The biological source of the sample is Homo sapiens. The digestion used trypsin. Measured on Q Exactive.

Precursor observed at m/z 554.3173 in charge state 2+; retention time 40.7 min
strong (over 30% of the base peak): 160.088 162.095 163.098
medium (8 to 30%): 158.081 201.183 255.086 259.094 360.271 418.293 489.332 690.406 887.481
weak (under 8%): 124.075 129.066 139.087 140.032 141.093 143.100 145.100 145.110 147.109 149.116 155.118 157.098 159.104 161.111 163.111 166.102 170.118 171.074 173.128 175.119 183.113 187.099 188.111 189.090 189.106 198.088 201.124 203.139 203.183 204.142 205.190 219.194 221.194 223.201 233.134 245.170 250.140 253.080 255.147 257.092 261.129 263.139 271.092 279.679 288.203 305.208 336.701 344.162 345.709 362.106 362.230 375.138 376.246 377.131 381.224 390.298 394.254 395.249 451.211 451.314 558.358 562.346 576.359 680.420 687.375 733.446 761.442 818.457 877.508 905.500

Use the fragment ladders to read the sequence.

The precursor at m/z 554.3173, charge 2+, has a neutral mass of 1106.620 Da.

b ions read from the N-terminal end; the starting point is a proton (1.007):
b1 418.293: +417.286 = L/I with the terminal +304.21
b2 489.332: +71.039 = A
b3 576.359: +87.027 = S
b4 690.406: +114.047 = N
b5 761.442: +71.036 = A
b6 818.457: +57.015 = G
b7 905.500: +87.043 = S
Whole peptide (MH+, less water) minus the last b ion: 184.12 = tentatively A + L/I, order unknown

These steps get as far as (itraq8)-LASNAGS<gap 184.12>, leaving the gaps open. Any L could be I.

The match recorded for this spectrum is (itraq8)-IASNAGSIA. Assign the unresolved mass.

IA accounts for the 184.12 gap (calc. 184.121).
Its calculated mass is 1106.624 Da, and the precursor gives 1106.620.

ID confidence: 0.99
Peak assignments: y2 at 203.139 | a1 at 390.298 | b1 at 418.293 | b2 at 489.332 | b3-H2O at 558.358 | b3 at 576.359 | b4 at 690.406 | a5 at 733.446 | b5 at 761.442 | b6 at 818.457 | b7-H2O at 887.481 | b7 at 905.500